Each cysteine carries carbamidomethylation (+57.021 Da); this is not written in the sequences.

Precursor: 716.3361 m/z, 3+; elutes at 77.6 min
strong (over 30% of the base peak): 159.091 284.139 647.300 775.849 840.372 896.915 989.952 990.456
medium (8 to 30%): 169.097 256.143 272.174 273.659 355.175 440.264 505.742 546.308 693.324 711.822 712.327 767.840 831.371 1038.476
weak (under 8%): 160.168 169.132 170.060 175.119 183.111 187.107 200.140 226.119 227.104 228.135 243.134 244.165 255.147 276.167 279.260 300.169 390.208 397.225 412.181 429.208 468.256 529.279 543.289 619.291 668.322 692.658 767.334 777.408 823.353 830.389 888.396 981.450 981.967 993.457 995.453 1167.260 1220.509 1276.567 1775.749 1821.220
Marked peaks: y1 = 175.119 | y2 = 276.167 | y3 = 390.208 | y4 = 546.308 | y4++ = 273.659 | y7++ = 505.742 | y10++ = 647.300 | y11++ = 711.822 | y12++ = 775.849 | y13++ = 840.372 | y14++ = 896.915 | y15++ = 989.952 | y16++ = 1038.476 | y16+++ = 692.658 | b2 = 169.097 | b3 = 355.175 | b4 = 468.256 | y4-NH3 = 529.279 | y6-NH3 = 830.389 | y7-NH3 = 993.457 | y10-NH3 = 1276.567 | y12-NH3++ = 767.334 | y13-H2O++ = 831.371 | y14-NH3++ = 888.396 | b9-H2O = 990.456 | a4 = 440.264 | internal PE = 227.104 | internal IE = 243.134 | internal PW-CO = 256.143 | internal WI-CO = 272.174 | internal PW = 284.139 | internal WI = 300.169 | internal PWI = 397.225 | internal QEGP = 412.181 | imm W = 159.091 | y11++ 13C = 712.327
Leading candidate: APWIEQEGPEYWDRNTR
How sure: near certain
PTMs: none
Molecular formula: C96H135N27O30
Error: -0.2 ppm
Intensity explained: 88%
Cleavages seen: 12 of 16
Residues the ladder does not order: G8-E10, Y11-D13

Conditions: Sample origin: Homo sapiens. Sample details: material: extracellular vesicles from monocyte-derived macrophages. Note that fragmentation was by HCD.